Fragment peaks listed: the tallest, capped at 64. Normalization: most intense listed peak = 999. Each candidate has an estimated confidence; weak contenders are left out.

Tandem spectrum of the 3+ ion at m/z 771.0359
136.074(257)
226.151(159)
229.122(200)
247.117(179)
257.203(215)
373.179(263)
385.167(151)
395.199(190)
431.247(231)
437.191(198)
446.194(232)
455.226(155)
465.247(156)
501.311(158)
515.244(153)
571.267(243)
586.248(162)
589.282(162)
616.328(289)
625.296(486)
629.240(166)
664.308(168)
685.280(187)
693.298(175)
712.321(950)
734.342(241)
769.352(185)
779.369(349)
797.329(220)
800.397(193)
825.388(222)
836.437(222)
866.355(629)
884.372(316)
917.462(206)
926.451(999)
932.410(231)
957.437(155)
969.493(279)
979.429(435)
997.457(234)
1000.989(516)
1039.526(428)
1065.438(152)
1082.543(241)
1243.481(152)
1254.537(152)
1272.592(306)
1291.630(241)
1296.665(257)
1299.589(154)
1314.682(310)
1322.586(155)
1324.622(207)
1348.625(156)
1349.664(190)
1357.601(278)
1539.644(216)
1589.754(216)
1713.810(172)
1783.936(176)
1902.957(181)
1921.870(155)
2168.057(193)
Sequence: DSKDSTYSLSSTLTLSKADYE - confident, 99%
Modifications: none | Molecular formula: C98H155N23O41 | Calculated mass: 2310.0751 Da | Precursor error: +4.7 ppm | Backbone bonds with an ion: 12 of 20
Fragment annotation: y8 926.451, y6 712.321, b8-H2O 866.355, b19^2 1000.989, y5 625.296, b9-H2O 979.429, y9 1039.526, b8 884.372, y12 1314.682, b12 1272.592, immonium Y 136.074, y12-H2O 1296.665, b20^2 1082.543, b9 997.457, b4 446.194, y7 825.388, b7 797.329, b15^2 800.397, a7 769.352, b13^2 693.298, b11^2 586.248, y8-NH3^2 455.226, b12-H2O 1254.537

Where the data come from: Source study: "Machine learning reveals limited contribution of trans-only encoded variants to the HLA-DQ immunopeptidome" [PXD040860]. Biological source: Homo sapiens. The peptides were measured without protease digestion. Acquisition was done on TripleTOF 5600.